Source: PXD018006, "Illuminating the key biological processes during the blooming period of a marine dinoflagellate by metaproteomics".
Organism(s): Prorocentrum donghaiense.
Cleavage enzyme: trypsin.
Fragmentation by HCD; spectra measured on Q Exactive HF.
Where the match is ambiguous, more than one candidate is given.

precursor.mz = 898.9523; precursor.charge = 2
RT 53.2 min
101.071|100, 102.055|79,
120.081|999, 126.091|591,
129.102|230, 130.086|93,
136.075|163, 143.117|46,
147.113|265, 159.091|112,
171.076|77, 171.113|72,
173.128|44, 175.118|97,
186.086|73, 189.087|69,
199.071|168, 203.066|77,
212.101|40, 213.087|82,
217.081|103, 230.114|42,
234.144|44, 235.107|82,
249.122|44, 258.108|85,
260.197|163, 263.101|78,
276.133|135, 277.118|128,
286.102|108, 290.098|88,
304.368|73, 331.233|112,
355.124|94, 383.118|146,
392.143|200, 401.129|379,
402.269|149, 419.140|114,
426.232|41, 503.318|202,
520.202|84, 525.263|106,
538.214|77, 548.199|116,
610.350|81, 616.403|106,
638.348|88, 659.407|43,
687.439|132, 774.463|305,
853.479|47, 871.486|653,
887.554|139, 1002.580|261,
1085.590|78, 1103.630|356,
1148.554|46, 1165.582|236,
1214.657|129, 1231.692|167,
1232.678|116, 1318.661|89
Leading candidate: ESSDFQTDLSALTAAIK, probability 99%
Mods: none; Molecular formula: C77H125N19O30; Theoretical neutral mass: 1795.8840 Da; Mass error: +3.4 ppm; Share of listed intensity explained: 59%; Bond coverage: 14 of 16; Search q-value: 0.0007; Protein match: Uncharacterized protein (PCOR1329_LOCUS59557, A0ABN9VR52); Protein positions: 139-155; Measured neutral mass: 1795.890 Da
Fragment matches:
- 120.081: immonium F
- 401.129: b4-H2O
- 1103.630: y11
- 774.463: y8
- 147.113: y1
- 1002.580: y10
- 129.102: y1-H2O
- 503.318: y5
- 199.071: b2-H2O
- 1231.692: y12
- 260.197: y2
- 402.269: y4
- 887.554: y9
- 276.133: internal FQ
- 687.439: y7
- 1214.657: y12-NH3
- 548.199: b5-H2O
- 419.140: b4
- 331.233: y3
- 286.102: b3-H2O
- 616.403: y6
- 217.081: b2
- 101.071: immonium Q
- 130.086: y1-NH3
- 290.098: internal SSD
- 235.107: internal DF-CO
- 102.055: a1
- 263.101: internal DF
- 203.066: internal SD
- 189.087: a2
- 230.114: internal QT
- 212.101: internal QT-H2O